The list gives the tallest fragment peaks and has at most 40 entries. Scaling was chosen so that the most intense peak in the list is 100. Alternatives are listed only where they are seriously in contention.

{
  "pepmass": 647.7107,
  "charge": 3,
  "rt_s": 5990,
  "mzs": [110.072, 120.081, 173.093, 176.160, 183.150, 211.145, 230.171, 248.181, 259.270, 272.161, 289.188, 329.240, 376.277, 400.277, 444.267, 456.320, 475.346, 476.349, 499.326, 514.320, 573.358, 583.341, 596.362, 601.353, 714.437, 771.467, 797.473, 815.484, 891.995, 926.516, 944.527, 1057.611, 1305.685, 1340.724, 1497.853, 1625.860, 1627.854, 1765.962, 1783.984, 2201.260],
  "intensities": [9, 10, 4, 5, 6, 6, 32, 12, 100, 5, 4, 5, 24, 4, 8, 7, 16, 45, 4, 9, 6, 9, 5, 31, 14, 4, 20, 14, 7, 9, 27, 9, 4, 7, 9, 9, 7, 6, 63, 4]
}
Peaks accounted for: none made
Top hit: no confident match

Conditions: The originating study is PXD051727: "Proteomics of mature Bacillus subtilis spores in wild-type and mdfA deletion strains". The sample under study is from Bacillus subtilis PY79. Conditions of this sample: strain: PY79; material: mature spores; extract: high pH reversed-phase peptide fraction; fraction: 5. The protein sample was treated with trypsin for digestion. Spectra from Orbitrap Fusion.